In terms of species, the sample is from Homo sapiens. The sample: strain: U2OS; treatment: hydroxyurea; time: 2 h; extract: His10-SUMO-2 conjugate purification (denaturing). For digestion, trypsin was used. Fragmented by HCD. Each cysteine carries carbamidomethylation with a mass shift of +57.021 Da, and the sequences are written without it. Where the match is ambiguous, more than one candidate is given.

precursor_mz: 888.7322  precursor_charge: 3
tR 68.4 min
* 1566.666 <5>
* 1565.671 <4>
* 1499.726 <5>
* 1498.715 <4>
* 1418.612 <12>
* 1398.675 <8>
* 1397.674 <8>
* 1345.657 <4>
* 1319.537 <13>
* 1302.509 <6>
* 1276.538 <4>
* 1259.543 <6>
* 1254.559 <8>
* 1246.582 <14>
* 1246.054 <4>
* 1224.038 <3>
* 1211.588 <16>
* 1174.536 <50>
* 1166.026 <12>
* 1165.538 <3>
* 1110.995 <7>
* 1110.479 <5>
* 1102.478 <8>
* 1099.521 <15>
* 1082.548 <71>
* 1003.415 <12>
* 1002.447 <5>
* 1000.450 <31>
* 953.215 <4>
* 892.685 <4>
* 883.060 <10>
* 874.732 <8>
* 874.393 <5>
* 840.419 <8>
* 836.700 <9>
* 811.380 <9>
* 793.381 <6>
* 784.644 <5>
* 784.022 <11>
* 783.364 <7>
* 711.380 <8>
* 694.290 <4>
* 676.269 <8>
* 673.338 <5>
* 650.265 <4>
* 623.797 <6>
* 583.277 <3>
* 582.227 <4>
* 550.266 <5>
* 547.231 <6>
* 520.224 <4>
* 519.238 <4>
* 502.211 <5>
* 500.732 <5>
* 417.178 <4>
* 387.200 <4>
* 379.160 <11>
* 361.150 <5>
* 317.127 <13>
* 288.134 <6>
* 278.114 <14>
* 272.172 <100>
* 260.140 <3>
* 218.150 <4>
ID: (+43.01)-LCPENFRDEDVFVCESRYSAK [99%]
Chemical formula: C113H170N32O39S2; Monoisotopic mass: 2663.1744 Da; Precursor error: +0.1 ppm; Share of listed intensity explained: 41%; From protein: Protein polybromo-1 (PBRM1, Q86U86); Position in protein: 1046-1066; Protein's organism: Homo sapiens; Neutral mass: 2663.175 Da; Stretches of unproven order: P3-D10, S16-S19
Labelled peaks:
* 1566.666 <5> <b12+ 13C>
* 1565.671 <4> <b12+>
* 1499.726 <5> <unassigned>
* 1498.715 <4> <unassigned>
* 1418.612 <12> <b11+>
* 1398.675 <8> <unassigned>
* 1397.674 <8> <unassigned>
* 1345.657 <4> <y11+>
* 1319.537 <13> <b10+>
* 1302.509 <6> <b10-NH3+>
* 1276.538 <4> <unassigned>
* 1259.543 <6> <b20++>
* 1254.559 <8> <y20++>
* 1246.582 <14> <y10+>
* 1246.054 <4> <y20-NH3++>
* 1224.038 <3> <b19++>
* 1211.588 <16> <unassigned>
* 1174.536 <50> <y19++>
* 1166.026 <12> <y19-NH3++>
* 1165.538 <3> <y19-H2O++>
* 1110.995 <7> <unassigned>
* 1110.479 <5> <unassigned>
* 1102.478 <8> <unassigned>
* 1099.521 <15> <y9+>
* 1082.548 <71> <unassigned>
* 1003.415 <12> <unassigned>
* 1002.447 <5> <unassigned>
* 1000.450 <31> <y8+>
* 953.215 <4> <unassigned>
* 892.685 <4> <unassigned>
* 883.060 <10> <parent-NH3+++>
* 874.732 <8> <unassigned>
* 874.393 <5> <unassigned>
* 840.419 <8> <y7+>
* 836.700 <9> <y20+++>
* 811.380 <9> <unassigned>
* 793.381 <6> <unassigned>
* 784.644 <5> <unassigned>
* 784.022 <11> <unassigned>
* 783.364 <7> <y19+++>
* 711.380 <8> <y6+>
* 694.290 <4> <unassigned>
* 676.269 <8> <unassigned>
* 673.338 <5> <y11++>
* 650.265 <4> <unassigned>
* 623.797 <6> <y10++>
* 583.277 <3> <unassigned>
* 582.227 <4> <unassigned>
* 550.266 <5> <y9++>
* 547.231 <6> <unassigned>
* 520.224 <4> <unassigned>
* 519.238 <4> <unassigned>
* 502.211 <5> <unassigned>
* 500.732 <5> <y8++>
* 417.178 <4> <unassigned>
* 387.200 <4> <unassigned>
* 379.160 <11> <unassigned>
* 361.150 <5> <unassigned>
* 317.127 <13> <b2+>
* 288.134 <6> <unassigned>
* 278.114 <14> <unassigned>
* 272.172 <100> <unassigned>
* 260.140 <3> <unassigned>
* 218.150 <4> <y2+>